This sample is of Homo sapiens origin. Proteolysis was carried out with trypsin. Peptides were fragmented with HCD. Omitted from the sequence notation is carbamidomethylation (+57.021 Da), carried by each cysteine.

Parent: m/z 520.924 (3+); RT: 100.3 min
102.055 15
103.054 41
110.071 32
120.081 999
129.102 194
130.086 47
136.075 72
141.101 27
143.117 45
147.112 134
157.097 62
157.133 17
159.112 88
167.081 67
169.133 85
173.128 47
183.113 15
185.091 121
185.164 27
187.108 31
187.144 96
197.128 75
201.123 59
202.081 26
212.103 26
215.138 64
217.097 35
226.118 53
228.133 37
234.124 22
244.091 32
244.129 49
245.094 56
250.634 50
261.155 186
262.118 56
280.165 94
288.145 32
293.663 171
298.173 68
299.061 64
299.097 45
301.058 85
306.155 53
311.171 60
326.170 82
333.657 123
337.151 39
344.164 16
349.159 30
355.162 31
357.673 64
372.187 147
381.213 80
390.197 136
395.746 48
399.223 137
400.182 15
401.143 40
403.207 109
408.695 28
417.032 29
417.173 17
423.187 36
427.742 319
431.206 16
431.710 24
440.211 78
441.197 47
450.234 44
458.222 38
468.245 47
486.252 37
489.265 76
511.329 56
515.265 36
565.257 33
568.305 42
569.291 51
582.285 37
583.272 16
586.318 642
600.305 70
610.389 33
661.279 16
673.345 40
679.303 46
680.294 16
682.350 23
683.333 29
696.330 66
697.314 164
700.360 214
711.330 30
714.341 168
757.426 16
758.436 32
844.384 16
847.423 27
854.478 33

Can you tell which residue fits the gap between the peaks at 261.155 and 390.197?
The two peaks differ by 129.042; this matches glutamate (E), residue mass 129.043.

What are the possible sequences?
#1 PSITSNNFNPVENK (99%)

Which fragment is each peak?
147.112 (y1) | 261.155 (y2) | 390.197 (y3) | 489.265 (y4) | 586.318 (y5) | 293.663 (y5(2+)) | 700.360 (y6) | 847.423 (y7) | 185.091 (b2) | 298.173 (b3) | 399.223 (b4) | 486.252 (b5) | 714.341 (b7) | 129.102 (y1-H2O) | 130.086 (y1-NH3) | 244.129 (y2-NH3) | 372.187 (y3-H2O) | 568.305 (y5-H2O) | 569.291 (y5-NH3) | 682.350 (y6-H2O) | 683.333 (y6-NH3) | 167.081 (b2-H2O) | 280.165 (b3-H2O) | 381.213 (b4-H2O) | 468.245 (b5-H2O) | 582.285 (b6-H2O) | 583.272 (b6-NH3) | 696.330 (b7-H2O) | 697.314 (b7-NH3) | 844.384 (b8-NH3) | 157.097 (a2) | 169.133 (internal-PV-CO) | 173.128 (internal-SI-CO) | 183.113 (internal-SI-H2O) | 187.144 (internal-IT-CO) | 197.128 (internal-PV) | 201.123 (internal-SI) | 202.081 (internal-SN) | 212.103 (internal-NP) | 215.138 (internal-IT) | 234.124 (internal-NF-CO) | 244.091 (internal-EN) | 262.118 (internal-NF) | 311.171 (internal-NPV) | 326.170 (internal-PVE) | 417.173 (internal-TSNN) | 440.211 (internal-NPVE) | 102.055 (imm(E)) | 120.081 (imm(F))

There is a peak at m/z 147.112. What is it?
Identity of m/z 147.112: y1 - the last residue (K), charge 1+.

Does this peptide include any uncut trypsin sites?
No missed cleavages.